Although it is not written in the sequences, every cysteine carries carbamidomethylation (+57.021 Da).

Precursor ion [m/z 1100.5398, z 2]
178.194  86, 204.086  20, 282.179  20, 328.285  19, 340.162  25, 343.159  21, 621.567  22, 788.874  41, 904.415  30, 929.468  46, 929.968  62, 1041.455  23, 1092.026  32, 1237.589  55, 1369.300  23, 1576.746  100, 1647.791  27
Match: EGGVPLAPNQPVHGTQADQER, 90%
Formula: C92H146N30O33
Calculated mass: 2199.0669 Da
Backbone bonds with an ion: 6 of 20
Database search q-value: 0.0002
Order not shown by the fragments: E1-V4, P5-L6, P8-Q10, P11-V12, G14-R21
Explained peaks: 282.179 [int PLA]; 340.162 [int PNQ]; 343.159 [b4]; 788.874 [y14++]; 904.415 [y8]; 929.468 [y17++]; 929.968 [y17++ isotope]; 1041.455 [y9]; 1092.026 [precursor-NH3++]; 1237.589 [y11]; 1576.746 [y14]; 1647.791 [y15]

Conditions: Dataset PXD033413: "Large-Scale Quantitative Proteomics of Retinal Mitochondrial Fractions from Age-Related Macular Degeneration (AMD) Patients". Organism: Homo sapiens. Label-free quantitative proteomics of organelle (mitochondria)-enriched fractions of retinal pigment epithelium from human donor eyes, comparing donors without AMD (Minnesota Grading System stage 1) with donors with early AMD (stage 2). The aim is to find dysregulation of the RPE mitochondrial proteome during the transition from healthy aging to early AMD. Conditions of this sample: material: retinal pigment epithelium, organelle-enriched fraction; clinical group: no AMD (Minnesota Grading System stage 1). The protease here was trypsin. What were the spectra measured on? Orbitrap Fusion Lumos.